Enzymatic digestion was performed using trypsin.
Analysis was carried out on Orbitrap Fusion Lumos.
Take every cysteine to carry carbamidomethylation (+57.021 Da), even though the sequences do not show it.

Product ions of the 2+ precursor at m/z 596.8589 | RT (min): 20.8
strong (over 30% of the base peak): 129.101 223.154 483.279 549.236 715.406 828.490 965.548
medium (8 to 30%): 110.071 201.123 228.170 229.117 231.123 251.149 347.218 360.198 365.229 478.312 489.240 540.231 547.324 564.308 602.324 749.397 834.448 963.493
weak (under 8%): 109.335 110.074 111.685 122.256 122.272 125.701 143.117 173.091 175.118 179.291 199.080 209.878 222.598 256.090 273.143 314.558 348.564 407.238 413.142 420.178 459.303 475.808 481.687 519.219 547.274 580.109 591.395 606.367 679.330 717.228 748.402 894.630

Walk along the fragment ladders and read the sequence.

The uncharged mass of the precursor at m/z 596.8589 (2+) is 1191.703 Da.

y series, C-terminal end first, starting from the mass of water plus a proton (19.018):
y1 175.118: +156.100 = R
y3 360.198: +185.080 = a gap (could be A + N, or G + Q, in either order)
y4 489.240: +129.042 = E
y5 602.324: +113.084 = L/I
y6 715.406: +113.082 = L/I
y7 828.490: +113.084 = L/I
y8 965.548: +137.058 = H
Between the last y ion and the whole peptide (MH+): 227.16 = a gap (could be K + V, in either order)

The b ladder begins at 1.007 (a proton) and is read from the N-terminus:
b2 228.170: +227.163 = a gap (could be K + V, in either order)
b3 365.229: +137.059 = H
b4 478.312: +113.083 = L/I
b5 591.395: +113.083 = L/I

The steps fix {227.163}HLLLE{185.080}R, where a mass stands for residues that they leave open. Any L could be I.

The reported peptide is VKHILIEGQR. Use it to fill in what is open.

- VK: calculated 227.163, observed 227.163
- GQ: calculated 185.080, observed 185.080
Its calculated mass is 1191.709 Da, and the precursor gives 1191.703.

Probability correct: 99%
Fragment annotation: 175.118 = y1 | 360.198 = y3 | 489.240 = y4 | 602.324 = y5 | 715.406 = y6 | 828.490 = y7 | 965.548 = y8 | 483.279 = y8^2 | 547.324 = y9^2 | 228.170 = b2 | 365.229 = b3 | 478.312 = b4 | 591.395 = b5 | 347.218 = b3-18 | 223.154 = int. HI-28 | 251.149 = int. HI | 110.071 = imm(H)